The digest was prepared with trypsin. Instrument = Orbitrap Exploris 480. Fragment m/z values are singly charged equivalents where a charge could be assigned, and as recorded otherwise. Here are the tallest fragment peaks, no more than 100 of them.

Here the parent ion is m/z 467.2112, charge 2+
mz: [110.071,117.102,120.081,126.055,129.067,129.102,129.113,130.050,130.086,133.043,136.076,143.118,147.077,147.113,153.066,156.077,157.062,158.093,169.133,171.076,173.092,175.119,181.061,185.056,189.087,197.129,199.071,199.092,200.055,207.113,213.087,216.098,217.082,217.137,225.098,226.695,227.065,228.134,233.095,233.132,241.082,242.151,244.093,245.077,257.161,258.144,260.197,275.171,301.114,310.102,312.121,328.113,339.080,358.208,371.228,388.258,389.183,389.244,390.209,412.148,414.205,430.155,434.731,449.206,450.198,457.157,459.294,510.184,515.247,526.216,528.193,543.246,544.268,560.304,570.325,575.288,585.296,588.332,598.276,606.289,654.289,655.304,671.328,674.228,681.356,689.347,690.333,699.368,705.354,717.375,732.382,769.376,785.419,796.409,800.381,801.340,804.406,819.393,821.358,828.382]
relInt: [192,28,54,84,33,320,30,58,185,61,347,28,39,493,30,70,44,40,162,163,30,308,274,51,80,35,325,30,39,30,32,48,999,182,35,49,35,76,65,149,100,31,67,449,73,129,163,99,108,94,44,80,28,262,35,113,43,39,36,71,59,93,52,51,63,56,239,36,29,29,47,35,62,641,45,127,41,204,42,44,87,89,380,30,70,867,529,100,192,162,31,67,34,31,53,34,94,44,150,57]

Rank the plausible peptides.
DEEGNEIK, 95%

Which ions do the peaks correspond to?
147.11 [y1] | 260.20 [y2] | 389.24 [y3] | 560.30 [y5] | 689.35 [y6] | 245.08 [b2] | 674.23 [b6] | 129.10 [y1-18] | 130.09 [y1-17] | 371.23 [y3-18] | 800.38 [y7-18] | 227.07 [b2-18] | 217.08 [a2] | 301.11 [internal EGN] | 430.16 [internal EEGN]

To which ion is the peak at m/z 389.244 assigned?
The ion y3 accounts for m/z 389.244: the last 3 residues (EIK), charge 1+.

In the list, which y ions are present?
y1, y2, y3, y5 and y6.

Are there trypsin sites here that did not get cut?
It has none.

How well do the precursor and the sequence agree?
With a calculated m/z of 467.2116, the error comes to -0.9 ppm.